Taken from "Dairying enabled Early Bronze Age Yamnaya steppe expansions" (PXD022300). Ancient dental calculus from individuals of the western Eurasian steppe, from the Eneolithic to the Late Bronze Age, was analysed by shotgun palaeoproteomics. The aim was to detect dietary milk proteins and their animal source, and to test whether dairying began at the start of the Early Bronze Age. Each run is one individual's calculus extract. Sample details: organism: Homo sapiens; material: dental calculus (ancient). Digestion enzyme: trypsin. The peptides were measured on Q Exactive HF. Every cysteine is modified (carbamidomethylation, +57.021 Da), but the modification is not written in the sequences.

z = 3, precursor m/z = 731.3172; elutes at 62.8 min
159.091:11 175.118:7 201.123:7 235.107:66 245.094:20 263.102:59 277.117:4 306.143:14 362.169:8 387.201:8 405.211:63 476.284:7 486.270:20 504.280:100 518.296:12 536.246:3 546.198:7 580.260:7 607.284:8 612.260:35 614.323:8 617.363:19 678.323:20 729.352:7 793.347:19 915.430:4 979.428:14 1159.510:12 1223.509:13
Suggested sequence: DFVTTEFEPM[+15.9949]WDAADVM[+15.9949]R (confidence 0.99)
Mods: oxidation on M10 and oxidation on M17; Formula: C96H138N22O33S2; Precursor error: +2.7 ppm; Intensity explained: 58%; Bonds covered: 9 of 17; Observed mass: 2190.930 Da
Ion assignments: y1 +R = 175.118, y4 +DVM[+15.9949] = 536.246, y5 +A = 607.284, y6 +A = 678.323, y7 +D = 793.347, y8 +W = 979.428, y10 +PM[+15.9949] = 1223.509, y10^2+ = 612.260, b2 +DF = 263.102, b3 +V = 362.169, y6-CH4SO = 614.323, y7-CH4SO = 729.352, y8-CH4SO = 915.430, y10-CH4SO = 1159.510, y10-CH4SO^2+ = 580.260, b2-H2O = 245.094, a2 = 235.107, internal-VT = 201.123, internal-EF = 277.117, internal-PM[+15.9949]WD = 546.198, immonium W = 159.091